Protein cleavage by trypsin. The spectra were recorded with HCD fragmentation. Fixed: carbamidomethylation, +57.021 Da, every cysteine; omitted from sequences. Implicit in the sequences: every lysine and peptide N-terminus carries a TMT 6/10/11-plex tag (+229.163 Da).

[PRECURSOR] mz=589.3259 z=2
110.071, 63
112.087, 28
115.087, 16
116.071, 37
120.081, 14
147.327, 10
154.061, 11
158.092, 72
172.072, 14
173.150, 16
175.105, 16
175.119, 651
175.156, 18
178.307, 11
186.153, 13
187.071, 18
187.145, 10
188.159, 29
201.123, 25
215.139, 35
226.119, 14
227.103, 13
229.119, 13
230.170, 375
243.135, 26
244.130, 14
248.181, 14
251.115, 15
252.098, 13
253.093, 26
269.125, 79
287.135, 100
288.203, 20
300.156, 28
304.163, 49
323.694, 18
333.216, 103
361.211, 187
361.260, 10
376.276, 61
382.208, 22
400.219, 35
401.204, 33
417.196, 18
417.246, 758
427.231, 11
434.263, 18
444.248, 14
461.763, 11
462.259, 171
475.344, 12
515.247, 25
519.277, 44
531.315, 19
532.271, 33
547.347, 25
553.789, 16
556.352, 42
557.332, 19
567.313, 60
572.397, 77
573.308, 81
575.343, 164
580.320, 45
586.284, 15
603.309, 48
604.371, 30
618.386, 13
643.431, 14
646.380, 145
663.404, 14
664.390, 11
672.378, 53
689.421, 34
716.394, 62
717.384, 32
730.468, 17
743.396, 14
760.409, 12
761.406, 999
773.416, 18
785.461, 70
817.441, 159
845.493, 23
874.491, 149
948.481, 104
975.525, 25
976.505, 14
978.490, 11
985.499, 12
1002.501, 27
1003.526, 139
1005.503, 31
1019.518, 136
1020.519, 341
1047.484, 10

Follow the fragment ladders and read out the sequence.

Precursor record: m/z 589.3259 | charge 2+ | neutral mass 1176.637 Da.

y series (read from the C-terminus; start 19.018, water plus a proton):
y1 175.119: +156.101 = R
y2 304.163: +129.044 = E
y3 417.246: +113.083 = L/I
y4 532.271: +115.025 = D
y5 603.309: +71.038 = A
y6 716.394: +113.085 = L/I
y7 817.441: +101.047 = T
Mass difference, last y ion to MH+: 360.20 = M with the terminal +229.16

b ladder, starting at 1.007 for a proton, read from the N-terminus:
b1 361.211: +360.204 = M with the terminal +229.16
b2 462.259: +101.048 = T
b3 575.343: +113.084 = L/I
b4 646.380: +71.037 = A
b5 761.406: +115.026 = D
b6 874.491: +113.085 = L/I
b7 1003.526: +129.035 = E
How far from the last b ion to MH+ minus water? 156.11 = R

The peptide in the match is MTLADIER, at 1176.638 Da by calculation. These steps cannot tell L from I.

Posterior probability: 99%
Annotated peaks:
mz,ion
112.087,immonium R-NH3
158.092,y1-NH3
175.119,y1
187.071,internal AD
187.145,internal TL-CO
201.123,internal DI-CO
215.139,internal TL
229.119,internal DI
230.170,whole tag
243.135,internal IE
287.135,y2-NH3
300.156,internal LAD
304.163,y2
333.216,a1
361.211,b1
400.219,y3-NH3
401.204,internal TLAD
417.246,y3
434.263,a2
444.248,b2-H2O
462.259,b2
515.247,y4-NH3
532.271,y4
547.347,a3
557.332,b3-H2O
575.343,b3
580.320,parent-H2O++
586.284,y5-NH3
603.309,y5
618.386,a4
646.380,b4
716.394,y6
743.396,b5-H2O
761.406,b5
817.441,y7
874.491,b6
1003.526,b7